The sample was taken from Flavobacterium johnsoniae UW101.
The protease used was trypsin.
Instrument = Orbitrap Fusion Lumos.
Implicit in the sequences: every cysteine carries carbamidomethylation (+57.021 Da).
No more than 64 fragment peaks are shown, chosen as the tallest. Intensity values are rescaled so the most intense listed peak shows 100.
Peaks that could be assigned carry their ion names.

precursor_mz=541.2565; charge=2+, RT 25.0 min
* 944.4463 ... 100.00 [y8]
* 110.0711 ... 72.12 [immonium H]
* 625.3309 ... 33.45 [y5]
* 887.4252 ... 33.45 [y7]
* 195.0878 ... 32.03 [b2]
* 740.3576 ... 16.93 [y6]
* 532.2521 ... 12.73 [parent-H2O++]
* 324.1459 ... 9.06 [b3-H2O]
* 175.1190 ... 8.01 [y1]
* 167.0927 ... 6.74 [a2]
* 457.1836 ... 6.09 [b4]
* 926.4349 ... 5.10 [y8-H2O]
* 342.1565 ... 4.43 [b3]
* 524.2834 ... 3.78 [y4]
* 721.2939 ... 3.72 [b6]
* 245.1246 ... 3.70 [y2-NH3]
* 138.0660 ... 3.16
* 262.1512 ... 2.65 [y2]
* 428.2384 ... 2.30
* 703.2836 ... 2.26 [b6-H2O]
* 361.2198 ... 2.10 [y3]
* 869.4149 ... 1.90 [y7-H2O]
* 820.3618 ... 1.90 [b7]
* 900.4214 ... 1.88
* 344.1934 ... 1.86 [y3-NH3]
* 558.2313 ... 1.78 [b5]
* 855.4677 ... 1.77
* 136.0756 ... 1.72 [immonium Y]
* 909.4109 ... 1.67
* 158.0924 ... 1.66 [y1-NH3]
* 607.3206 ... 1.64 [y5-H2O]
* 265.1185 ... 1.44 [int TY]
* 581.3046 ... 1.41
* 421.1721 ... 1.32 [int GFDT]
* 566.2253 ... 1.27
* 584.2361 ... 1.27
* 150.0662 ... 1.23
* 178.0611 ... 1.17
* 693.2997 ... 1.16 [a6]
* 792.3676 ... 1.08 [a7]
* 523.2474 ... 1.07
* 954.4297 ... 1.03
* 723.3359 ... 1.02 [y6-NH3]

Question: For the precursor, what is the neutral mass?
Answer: 1080.498 Da. Working: subtract the proton mass 1.00728 from the m/z, then multiply by 2.

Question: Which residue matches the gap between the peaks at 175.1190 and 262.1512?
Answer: The residue matching the gap of 87.0322 is serine (S), residue mass 87.0320.

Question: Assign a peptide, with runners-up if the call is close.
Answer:
#1 HGFDTYVSR | 99%